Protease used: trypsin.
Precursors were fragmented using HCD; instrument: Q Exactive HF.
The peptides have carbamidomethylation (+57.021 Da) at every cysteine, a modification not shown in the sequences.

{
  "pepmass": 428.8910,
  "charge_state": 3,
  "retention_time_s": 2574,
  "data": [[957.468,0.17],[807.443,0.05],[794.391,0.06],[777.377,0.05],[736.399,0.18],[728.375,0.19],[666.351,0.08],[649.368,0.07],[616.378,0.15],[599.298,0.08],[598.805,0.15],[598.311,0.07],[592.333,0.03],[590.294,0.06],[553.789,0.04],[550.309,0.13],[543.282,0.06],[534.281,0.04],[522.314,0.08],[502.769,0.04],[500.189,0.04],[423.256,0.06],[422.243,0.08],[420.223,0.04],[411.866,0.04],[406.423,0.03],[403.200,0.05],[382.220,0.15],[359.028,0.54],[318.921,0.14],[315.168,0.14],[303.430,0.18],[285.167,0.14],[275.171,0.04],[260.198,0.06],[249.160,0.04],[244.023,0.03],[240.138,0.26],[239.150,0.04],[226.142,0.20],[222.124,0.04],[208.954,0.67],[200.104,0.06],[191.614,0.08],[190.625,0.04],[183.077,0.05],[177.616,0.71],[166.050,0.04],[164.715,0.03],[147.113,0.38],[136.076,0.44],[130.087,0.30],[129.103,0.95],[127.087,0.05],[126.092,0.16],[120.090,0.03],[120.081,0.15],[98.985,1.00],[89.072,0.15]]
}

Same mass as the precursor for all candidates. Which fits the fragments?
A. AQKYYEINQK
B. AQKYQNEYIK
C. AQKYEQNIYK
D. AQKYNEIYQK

B, which is AQKYQNEYIK.

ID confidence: 0.99
Labelled peaks:
ion	m/z
y1	147.113
y2	260.198
y3	423.256
y5	666.351
y6	794.391
y7	957.468
y8++	543.282
b2	200.104
y1-H2O	129.103
y1-NH3	130.087
y6-NH3	777.377
y8-H2O++	534.281
y9-H2O++	598.311
y9-NH3++	598.805
b2-NH3	183.077
int. QKY	420.223
imm Y	136.076